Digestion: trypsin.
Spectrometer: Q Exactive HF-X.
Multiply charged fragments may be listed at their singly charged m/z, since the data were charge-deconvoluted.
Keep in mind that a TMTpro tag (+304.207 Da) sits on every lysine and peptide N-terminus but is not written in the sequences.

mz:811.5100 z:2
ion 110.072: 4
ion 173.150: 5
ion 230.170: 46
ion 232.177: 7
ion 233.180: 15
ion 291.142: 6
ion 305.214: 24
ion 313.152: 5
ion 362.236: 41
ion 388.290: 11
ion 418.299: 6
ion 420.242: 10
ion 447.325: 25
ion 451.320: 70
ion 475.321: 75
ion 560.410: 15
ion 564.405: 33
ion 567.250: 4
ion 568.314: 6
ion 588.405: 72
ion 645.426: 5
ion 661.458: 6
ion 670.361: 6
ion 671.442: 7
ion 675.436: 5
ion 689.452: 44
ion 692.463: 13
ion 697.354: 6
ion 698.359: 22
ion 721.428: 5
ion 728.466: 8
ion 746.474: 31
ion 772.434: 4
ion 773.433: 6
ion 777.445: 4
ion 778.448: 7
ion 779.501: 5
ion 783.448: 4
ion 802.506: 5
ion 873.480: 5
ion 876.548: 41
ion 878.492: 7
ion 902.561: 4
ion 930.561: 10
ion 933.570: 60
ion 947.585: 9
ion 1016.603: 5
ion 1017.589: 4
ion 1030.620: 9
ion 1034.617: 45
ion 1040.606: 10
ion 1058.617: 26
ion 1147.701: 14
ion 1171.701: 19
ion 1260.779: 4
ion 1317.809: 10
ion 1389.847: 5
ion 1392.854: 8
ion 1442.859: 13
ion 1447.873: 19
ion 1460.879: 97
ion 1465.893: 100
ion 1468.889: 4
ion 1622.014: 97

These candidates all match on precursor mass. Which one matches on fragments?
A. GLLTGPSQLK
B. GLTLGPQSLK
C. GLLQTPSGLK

A, that is, GLLTGPSQLK. Looking at matched b and y ions, we get 17 for A, 13 for B and 10 for C.

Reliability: 99%
Identified fragments: {"intact tag": 305.214, "internal-PSQ": 313.152, "b1": 362.236, "a2": 447.325, "y1": 451.320, "b2": 475.321, "a3": 560.410, "y2": 564.405, "b3": 588.405, "a4": 661.458, "b4-H2O": 671.442, "y3-NH3": 675.436, "b4": 689.452, "y3": 692.463, "b5-H2O": 728.466, "b5": 746.474, "y4": 779.501, "p-H2O++": 802.506, "y5": 876.548, "a7": 902.561, "b7": 930.561, "y6": 933.570, "y7-H2O": 1016.603, "y7-NH3": 1017.589, "a8": 1030.620, "y7": 1034.617, "b8-H2O": 1040.606, "b8": 1058.617, "y8": 1147.701, "b9": 1171.701, "y9": 1260.779, "p": 1622.014}